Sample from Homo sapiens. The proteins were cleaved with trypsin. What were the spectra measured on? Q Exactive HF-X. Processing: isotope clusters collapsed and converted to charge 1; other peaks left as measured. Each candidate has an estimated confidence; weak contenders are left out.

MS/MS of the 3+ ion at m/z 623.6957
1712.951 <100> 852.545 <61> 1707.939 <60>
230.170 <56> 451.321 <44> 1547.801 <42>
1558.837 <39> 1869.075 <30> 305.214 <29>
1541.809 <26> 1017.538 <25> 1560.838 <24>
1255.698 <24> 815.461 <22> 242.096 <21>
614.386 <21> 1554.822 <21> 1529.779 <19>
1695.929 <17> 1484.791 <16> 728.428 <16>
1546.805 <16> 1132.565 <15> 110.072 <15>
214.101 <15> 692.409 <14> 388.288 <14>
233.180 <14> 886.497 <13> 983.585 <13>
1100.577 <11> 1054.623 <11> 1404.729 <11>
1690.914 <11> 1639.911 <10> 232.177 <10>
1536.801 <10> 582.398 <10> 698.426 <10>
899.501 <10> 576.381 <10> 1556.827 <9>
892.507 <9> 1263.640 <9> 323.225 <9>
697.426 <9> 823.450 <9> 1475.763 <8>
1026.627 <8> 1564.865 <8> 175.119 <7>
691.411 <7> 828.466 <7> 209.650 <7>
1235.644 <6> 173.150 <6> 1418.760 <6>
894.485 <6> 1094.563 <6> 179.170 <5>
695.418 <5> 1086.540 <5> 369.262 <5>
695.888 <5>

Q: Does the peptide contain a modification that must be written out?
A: Yes. Modification list: a TMTpro tag on the N-terminus, a TMTpro tag on K1 and a TMTpro tag on K8.

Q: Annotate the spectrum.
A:
intact tag: 305.214
b1++: 369.262
y1: 451.321
y2: 614.386
y3: 728.428
y4: 815.461
b2: 852.545
y5: 886.497
b3: 983.585
y6: 1017.538
a4: 1026.627
b4: 1054.623
y7: 1132.565
b6: 1255.698
b7: 1418.760
prec: 1869.075

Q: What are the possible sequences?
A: [+304.2071]-K[+304.2071]DMASNYK[+304.2071]
Confidence: confident

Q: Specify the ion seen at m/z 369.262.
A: m/z 369.262: b1++, the first residue (K), charge 2+.

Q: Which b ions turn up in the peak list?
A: b1, b2, b3, b4, b6 and b7.

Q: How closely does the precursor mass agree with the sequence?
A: The computed m/z is 623.6955; the error is therefore +0.3 ppm.

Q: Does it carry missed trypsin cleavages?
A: 1, after K1.